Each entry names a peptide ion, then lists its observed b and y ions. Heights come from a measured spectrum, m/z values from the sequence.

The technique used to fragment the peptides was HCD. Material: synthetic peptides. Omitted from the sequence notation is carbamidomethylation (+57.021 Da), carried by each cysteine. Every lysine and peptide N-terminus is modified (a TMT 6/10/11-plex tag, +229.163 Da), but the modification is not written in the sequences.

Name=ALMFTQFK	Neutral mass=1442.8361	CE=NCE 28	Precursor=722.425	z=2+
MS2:
(301.207, 94) (b1+)
(376.276, 59) (y1+)
(414.291, 100) (b2+)
(523.344, 53) (y2+)
(545.332, 87) (b3+)
(651.403, 33) (y3+)
(692.400, 51) (b4+)
(752.450, 65) (y4+)
(793.448, 27) (b5+)
(899.519, 57) (y5+)
(921.507, 25) (b6+)
(1030.559, 42) (y6+)
(1068.575, 14) (b7+)

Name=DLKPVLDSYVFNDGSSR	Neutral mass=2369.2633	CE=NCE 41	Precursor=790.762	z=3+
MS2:
(136.073, 15) (Y immonium)
(175.119, 21) (y1+)
(262.151, 5) (y2+)
(345.197, 52) (b1+)
(349.183, 2) (y3+)
(406.204, 100) (y4+)
(408.273, 28) (b3++)
(456.800, 9) (b4++)
(458.281, 20) (b2+)
(506.334, 23) (b5++)
(521.231, 6) (y5+)
(562.876, 9) (b6++)
(620.389, 59) (b7++)
(635.274, 7) (y6+)
(663.905, 28) (b8++)
(745.437, 12) (b9++)
(782.343, 12) (y7+)
(794.971, 4) (b10++)
(815.539, 7) (b3+)
(881.411, 7) (y8+)
(1011.660, 1) (b5+)
(1044.474, 3) (y9+)
(1131.506, 19) (y10+)
(1239.771, 1) (b7+)
(1246.533, 5) (y11+)
(1359.618, 4) (y12+)
(1458.686, 1) (y13+)
(1555.739, 8) (y14+)

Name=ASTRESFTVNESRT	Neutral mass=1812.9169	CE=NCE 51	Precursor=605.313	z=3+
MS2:
(120.066, 17) (y1+)
(276.167, 17) (y2+)
(301.207, 96) (b1+)
(323.198, 28) (b4++)
(363.199, 100) (y3+)
(387.719, 14) (b5++)
(388.239, 87) (b2+)
(431.235, 30) (b6++)
(489.287, 47) (b3+)
(492.241, 12) (y4+)
(504.769, 20) (b7++)
(555.293, 34) (b8++)
(604.827, 9) (b9++)
(606.284, 25) (y5+)
(661.849, 15) (b10++)
(663.326, 2) (y11++)
(705.353, 40) (y6+)
(806.400, 18) (y7+)
(953.469, 8) (y8+)
(1040.501, 6) (y9+)
(1109.579, 5) (b8+)
(1169.543, 6) (y10+)

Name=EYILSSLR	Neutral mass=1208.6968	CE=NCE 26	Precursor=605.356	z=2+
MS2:
(175.119, 100) (y1+)
(288.203, 6) (y2+)
(359.213, 51) (b1+)
(375.235, 7) (y3+)
(462.267, 9) (y4+)
(522.276, 21) (b2+)
(575.351, 20) (y5+)
(635.360, 44) (b3+)
(688.435, 15) (y6+)
(748.444, 42) (b4+)
(835.476, 38) (b5+)
(851.499, 64) (y7+)
(922.508, 55) (b6+)
(1035.592, 35) (b7+)

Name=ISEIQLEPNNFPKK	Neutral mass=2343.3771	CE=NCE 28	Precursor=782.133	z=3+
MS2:
(415.797, 20) (y3++)
(651.900, 100) (y7++)
(800.472, 20) (b5+)
(830.586, 40) (y3+)
(1042.598, 40) (b7+)

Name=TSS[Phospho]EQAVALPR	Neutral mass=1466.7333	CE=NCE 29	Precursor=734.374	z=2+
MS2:
(175.119, 68) (y1+)
(272.172, 100) (y2+)
(331.218, 53) (b1+)
(385.256, 35) (y3+)
(418.250, 25) (b2+)
(456.293, 50) (y4+)
(555.361, 35) (y5+)
(626.398, 28) (y6+)
(754.457, 50) (y7+)
(842.349, 10) (b5+)
(883.500, 60) (y8+)
(913.387, 30) (b6+)
(1012.455, 15) (b7+)
(1083.492, 23) (b8+)
(1196.576, 28) (b9+)

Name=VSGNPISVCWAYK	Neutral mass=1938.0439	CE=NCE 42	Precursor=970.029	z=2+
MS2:
(329.239, 46) (b1+)
(376.276, 75) (y1+)
(416.271, 24) (b2+)
(473.292, 25) (b3+)
(539.339, 41) (y2+)
(587.335, 100) (b4+)
(610.376, 34) (y3+)
(684.388, 22) (b5+)
(796.456, 14) (y4+)
(797.472, 27) (b6+)
(884.504, 22) (b7+)
(956.486, 27) (y5+)
(1142.587, 9) (y7+)
(1143.603, 12) (b9+)
(1352.723, 9) (y9+)

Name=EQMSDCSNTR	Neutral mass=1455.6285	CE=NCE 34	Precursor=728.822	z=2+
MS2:
(175.119, 25) (y1+)
(359.213, 33) (b1+)
(487.271, 25) (b2+)
(618.312, 17) (b3+)
(637.272, 100) (y5+)
(705.344, 8) (b4+)
(820.371, 100) (b5+)
(839.331, 17) (y7+)
(970.372, 8) (y8+)
(980.401, 17) (b6+)
(1067.433, 8) (b7+)
(1098.430, 17) (y9+)
(1181.476, 17) (b8+)
(1282.524, 17) (b9+)

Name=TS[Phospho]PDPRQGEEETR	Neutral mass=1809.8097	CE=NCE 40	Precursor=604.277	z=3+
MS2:
(175.119, 13) (y1+)
(276.167, 20) (y2+)
(331.218, 3) (b1+)
(405.209, 3) (y3+)
(498.216, 3) (b2+)
(502.741, 2) (y8++)
(534.252, 4) (y4+)
(551.268, 100) (y9++)
(710.296, 12) (b4+)
(720.316, 5) (y6+)
(848.374, 6) (y7+)